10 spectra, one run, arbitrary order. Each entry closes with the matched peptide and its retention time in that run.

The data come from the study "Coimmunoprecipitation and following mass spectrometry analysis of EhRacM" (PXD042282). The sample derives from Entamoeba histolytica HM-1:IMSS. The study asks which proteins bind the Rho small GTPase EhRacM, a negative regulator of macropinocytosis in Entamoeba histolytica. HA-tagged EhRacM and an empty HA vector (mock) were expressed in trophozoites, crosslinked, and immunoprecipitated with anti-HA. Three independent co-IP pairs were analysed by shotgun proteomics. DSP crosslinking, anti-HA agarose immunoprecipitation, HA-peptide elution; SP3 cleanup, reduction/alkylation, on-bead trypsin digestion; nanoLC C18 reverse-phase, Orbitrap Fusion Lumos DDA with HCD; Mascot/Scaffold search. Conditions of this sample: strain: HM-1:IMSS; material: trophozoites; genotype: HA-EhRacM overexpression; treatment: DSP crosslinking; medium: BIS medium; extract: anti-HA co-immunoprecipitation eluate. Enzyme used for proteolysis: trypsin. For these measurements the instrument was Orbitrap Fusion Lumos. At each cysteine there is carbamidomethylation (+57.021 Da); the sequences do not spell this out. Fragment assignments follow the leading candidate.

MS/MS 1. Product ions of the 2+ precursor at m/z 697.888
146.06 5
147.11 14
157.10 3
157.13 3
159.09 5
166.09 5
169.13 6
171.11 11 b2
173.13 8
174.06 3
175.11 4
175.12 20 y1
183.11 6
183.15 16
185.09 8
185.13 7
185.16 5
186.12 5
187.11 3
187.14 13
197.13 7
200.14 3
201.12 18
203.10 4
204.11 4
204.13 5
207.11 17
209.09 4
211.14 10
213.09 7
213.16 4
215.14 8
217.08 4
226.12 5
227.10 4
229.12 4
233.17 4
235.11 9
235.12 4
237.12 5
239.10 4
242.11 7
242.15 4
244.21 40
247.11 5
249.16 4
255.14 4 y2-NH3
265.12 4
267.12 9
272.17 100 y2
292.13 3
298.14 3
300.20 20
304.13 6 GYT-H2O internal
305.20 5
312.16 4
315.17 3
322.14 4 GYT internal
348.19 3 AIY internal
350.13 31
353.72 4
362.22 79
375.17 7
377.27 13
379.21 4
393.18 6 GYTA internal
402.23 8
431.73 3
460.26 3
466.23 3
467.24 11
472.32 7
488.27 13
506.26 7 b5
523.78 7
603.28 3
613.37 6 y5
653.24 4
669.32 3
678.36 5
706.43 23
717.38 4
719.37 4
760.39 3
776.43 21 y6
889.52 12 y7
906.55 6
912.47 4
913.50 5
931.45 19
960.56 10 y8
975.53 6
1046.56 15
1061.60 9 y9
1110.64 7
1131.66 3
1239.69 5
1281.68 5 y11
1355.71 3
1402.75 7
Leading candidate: IGYTAIYIIDPR (99%)
RT: 72.8 min

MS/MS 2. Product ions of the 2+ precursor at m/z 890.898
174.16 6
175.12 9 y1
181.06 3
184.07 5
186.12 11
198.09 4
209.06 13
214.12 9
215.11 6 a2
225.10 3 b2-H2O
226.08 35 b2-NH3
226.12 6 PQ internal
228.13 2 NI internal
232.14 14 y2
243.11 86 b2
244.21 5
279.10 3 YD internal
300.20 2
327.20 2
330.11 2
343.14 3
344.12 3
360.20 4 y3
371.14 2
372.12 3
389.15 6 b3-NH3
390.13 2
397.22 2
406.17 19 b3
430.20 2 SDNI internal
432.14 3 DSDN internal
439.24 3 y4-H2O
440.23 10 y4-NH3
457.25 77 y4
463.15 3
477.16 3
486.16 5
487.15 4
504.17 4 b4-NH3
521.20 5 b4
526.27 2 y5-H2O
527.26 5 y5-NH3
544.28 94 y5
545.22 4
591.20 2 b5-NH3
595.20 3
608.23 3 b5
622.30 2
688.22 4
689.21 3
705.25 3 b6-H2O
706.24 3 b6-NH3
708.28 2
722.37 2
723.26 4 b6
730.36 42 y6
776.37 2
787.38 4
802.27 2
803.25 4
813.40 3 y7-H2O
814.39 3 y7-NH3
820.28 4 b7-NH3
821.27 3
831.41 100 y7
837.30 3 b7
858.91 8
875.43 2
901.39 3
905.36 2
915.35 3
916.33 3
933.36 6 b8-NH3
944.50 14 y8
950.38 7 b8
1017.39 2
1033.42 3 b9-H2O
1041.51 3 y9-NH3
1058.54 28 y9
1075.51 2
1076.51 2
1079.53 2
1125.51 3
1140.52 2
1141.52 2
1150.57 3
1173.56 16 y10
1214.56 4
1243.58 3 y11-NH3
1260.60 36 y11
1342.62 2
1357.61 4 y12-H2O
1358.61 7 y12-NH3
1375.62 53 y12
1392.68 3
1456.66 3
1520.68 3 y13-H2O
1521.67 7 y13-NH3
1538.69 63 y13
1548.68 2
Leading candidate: NQYDSDNITWSPQGR (99%)
RT: 53.5 min

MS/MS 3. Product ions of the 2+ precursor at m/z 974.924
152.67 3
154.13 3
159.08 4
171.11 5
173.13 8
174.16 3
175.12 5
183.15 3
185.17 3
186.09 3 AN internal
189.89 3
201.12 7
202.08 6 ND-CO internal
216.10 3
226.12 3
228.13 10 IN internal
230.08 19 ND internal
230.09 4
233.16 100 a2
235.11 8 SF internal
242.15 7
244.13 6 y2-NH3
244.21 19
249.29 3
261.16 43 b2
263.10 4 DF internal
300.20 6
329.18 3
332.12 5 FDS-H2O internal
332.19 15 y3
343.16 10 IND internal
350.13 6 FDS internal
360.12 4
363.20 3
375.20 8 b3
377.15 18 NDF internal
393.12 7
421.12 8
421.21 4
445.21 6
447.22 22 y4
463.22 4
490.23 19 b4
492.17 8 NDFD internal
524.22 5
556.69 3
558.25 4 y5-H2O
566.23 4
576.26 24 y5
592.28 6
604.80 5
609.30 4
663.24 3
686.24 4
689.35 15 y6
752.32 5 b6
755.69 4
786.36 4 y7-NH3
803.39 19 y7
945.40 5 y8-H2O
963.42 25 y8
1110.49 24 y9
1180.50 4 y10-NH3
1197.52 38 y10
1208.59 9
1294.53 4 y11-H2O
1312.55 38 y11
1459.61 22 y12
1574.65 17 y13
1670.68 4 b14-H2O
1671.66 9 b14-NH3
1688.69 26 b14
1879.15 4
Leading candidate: FINDFDSFCNLEDANK (99%)
RT: 71.8 min

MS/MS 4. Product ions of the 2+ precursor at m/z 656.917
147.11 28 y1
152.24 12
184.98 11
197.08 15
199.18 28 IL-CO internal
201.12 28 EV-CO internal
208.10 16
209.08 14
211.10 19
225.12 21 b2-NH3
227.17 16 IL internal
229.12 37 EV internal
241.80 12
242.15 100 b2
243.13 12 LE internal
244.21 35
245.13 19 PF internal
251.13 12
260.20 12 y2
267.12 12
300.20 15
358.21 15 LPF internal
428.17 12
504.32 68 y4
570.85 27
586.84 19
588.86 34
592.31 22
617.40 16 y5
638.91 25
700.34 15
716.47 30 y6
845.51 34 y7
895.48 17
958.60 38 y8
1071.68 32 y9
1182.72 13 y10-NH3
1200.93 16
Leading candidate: LQILEVLPFIK (99%)
RT: 88.4 min

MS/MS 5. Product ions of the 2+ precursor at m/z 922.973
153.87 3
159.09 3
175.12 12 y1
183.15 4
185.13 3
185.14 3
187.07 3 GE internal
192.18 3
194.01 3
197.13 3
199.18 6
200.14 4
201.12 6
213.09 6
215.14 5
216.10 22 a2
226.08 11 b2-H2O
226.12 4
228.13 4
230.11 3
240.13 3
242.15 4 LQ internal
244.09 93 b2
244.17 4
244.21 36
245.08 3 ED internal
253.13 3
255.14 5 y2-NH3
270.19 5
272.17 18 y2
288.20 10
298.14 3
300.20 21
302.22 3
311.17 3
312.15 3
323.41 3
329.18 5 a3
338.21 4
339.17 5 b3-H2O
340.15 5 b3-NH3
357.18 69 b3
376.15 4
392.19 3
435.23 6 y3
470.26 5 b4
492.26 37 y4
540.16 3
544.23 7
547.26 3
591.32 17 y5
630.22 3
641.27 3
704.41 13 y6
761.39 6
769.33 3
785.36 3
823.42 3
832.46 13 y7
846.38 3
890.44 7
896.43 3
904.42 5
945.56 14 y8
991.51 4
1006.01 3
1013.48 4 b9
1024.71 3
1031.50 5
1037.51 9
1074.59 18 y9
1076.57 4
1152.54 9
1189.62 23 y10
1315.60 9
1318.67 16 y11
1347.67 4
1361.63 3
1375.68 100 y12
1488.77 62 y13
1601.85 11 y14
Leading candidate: NEIIGEDELQIVGYPR (99%)
RT: 72.2 min

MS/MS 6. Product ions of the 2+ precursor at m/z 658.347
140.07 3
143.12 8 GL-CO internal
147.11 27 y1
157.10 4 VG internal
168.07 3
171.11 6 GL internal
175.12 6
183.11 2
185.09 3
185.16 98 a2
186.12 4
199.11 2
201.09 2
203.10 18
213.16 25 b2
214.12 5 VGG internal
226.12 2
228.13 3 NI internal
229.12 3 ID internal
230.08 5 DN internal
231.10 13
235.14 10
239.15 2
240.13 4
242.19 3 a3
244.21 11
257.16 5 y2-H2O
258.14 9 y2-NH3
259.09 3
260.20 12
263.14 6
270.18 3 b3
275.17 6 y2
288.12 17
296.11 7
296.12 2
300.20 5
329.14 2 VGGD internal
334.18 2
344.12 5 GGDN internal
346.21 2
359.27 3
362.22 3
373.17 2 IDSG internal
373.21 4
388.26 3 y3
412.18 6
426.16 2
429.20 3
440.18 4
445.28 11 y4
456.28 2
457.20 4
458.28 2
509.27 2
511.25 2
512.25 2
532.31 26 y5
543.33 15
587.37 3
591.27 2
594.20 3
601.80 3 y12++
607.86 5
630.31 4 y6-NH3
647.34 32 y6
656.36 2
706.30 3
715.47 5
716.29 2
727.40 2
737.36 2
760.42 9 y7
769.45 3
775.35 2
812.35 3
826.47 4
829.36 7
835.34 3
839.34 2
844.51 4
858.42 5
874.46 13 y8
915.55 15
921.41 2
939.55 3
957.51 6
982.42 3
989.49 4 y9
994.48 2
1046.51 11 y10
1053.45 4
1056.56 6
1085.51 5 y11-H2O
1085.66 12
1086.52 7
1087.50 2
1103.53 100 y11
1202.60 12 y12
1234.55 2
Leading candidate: IVGGDNIDSGLQK (99%)
Probably mixed in: TEGLAEKEVVLK [z=2] - 231.10 [b2], 260.20 [y2], 288.12 [b3], 359.27 [y3], 587.37 [y5], 715.47 [y6], 844.51 [y7], 858.42 [b8], 915.55 [y8], 1056.56 [b10], 1085.66 [y10]
RT: 42.8 min

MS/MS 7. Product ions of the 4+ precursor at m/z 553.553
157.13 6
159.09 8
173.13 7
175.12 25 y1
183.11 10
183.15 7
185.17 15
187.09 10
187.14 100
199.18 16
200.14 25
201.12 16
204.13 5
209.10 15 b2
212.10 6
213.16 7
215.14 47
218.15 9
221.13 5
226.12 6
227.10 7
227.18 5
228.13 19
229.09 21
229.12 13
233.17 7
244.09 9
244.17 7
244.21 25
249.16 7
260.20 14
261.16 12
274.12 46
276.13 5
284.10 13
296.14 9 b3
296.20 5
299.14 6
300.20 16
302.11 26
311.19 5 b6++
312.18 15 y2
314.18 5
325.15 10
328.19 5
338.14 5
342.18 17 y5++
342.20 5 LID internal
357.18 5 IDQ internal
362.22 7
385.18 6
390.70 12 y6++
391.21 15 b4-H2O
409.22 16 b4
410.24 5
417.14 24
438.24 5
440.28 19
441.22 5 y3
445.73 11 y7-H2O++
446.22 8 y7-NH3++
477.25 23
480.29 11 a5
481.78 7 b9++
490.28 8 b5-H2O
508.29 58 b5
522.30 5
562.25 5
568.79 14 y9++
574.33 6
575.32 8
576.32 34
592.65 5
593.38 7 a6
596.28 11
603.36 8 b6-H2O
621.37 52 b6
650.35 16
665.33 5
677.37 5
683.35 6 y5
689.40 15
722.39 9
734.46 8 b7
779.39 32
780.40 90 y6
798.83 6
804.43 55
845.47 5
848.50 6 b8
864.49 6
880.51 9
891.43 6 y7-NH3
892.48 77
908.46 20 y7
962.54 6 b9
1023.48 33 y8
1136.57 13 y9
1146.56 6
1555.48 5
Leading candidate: HASLVLINNLIDQPELEHR (99%)
RT: 71.5 min

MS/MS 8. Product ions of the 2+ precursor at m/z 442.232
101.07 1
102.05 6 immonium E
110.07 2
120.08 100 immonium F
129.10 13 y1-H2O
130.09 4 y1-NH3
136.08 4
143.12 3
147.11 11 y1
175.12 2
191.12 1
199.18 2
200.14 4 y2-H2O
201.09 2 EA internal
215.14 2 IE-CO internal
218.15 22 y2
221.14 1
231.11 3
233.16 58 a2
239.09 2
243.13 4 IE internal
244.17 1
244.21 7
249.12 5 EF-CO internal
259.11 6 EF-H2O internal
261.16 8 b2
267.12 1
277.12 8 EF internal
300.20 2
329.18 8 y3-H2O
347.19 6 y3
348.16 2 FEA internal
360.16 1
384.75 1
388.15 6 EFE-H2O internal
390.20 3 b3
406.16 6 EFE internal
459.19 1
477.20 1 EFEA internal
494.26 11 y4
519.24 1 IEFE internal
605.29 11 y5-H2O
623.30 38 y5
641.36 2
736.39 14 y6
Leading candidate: FIEFEAK (99%)
RT: 52.4 min

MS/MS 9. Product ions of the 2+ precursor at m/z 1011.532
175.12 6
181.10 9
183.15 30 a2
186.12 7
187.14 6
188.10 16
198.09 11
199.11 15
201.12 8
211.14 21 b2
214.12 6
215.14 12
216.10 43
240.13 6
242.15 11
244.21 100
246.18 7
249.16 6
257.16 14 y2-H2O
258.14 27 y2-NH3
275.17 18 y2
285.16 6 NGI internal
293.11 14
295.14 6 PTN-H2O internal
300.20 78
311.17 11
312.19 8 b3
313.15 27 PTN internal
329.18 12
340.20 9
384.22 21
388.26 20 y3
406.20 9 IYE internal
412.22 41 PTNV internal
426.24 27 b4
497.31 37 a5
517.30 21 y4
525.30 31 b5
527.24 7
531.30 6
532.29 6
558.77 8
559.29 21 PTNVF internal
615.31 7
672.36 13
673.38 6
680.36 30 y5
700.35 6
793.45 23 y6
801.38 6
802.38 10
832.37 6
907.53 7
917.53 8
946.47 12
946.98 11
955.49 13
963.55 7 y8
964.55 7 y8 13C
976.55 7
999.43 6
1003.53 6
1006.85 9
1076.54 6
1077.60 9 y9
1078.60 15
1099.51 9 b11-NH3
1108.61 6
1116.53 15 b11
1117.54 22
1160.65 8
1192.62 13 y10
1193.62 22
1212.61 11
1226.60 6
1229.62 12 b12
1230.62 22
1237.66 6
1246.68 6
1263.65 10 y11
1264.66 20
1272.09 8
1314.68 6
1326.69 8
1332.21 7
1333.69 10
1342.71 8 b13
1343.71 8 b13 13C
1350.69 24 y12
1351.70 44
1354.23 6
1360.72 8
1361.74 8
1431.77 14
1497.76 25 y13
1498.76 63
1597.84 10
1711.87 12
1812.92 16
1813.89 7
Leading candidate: IPTNVFSADNGIIYEIQK (99%)
RT: 76.4 min

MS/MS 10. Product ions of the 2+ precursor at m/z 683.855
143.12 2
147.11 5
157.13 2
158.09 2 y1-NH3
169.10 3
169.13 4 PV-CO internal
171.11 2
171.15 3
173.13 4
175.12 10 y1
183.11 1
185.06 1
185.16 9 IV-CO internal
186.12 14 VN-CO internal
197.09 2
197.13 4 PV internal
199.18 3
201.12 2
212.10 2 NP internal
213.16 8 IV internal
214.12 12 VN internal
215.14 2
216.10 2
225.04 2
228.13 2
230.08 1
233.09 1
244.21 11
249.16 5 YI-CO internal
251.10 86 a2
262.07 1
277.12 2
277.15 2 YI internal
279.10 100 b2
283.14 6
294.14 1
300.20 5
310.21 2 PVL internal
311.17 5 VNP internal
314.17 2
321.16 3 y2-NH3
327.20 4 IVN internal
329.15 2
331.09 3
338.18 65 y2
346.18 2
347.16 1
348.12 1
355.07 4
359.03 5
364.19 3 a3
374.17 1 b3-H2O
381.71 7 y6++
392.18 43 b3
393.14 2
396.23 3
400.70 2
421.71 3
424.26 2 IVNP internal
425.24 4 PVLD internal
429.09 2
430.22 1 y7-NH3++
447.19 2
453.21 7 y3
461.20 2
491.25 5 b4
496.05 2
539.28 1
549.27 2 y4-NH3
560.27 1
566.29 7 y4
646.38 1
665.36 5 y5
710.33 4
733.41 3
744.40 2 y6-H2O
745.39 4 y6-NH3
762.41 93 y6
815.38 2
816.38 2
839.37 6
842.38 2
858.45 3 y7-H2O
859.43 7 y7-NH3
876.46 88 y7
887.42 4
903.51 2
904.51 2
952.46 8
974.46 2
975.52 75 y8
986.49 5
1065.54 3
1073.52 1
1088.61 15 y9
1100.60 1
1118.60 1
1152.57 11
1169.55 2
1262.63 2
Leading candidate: DYIVNPVLDYR (99%)
RT: 69.3 min